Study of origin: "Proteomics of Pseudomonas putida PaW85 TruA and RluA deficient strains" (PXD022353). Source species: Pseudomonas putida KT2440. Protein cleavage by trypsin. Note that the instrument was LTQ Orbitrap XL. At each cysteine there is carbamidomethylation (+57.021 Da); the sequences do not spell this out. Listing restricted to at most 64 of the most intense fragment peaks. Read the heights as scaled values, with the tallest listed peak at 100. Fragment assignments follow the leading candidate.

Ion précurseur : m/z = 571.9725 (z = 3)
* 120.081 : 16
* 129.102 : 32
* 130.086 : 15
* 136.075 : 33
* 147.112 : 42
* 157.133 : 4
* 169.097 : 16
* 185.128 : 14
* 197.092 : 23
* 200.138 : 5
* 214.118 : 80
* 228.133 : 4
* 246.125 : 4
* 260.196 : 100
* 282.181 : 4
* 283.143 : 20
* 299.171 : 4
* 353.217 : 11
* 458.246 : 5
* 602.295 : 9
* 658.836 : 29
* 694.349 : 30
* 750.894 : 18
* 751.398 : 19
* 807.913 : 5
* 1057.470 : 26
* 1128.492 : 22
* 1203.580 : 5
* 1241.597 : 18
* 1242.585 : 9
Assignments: 147.112: y1, 260.196: y2, 1203.580: y9, 602.295: y9++, 658.836: y10++, 694.349: y11++, 750.894: y12++, 807.913: y13++, 214.118: b2, 129.102: y1-H2O, 130.086: y1-NH3, 197.092: b2-NH3, 157.133: int. LA-CO, 185.128: int. LA, 200.138: int. NL-CO, 228.133: int. NL, 299.171: int. NLA, 751.398: y12++ M+1
Call: VNLALMEERWPDIK
Estimated probability: 99%
Elemental formula: C77H124N20O22S | Calculated monoisotopic mass: 1712.8920 Da | Precursor mass error: +2.2 ppm | Cleavages seen: 7 of 13 | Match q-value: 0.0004 | Source protein: Peptide chain release factor 3 (prfC, Q88PH8) | Species: Pseudomonas putida | Measured neutral mass: 1712.896 Da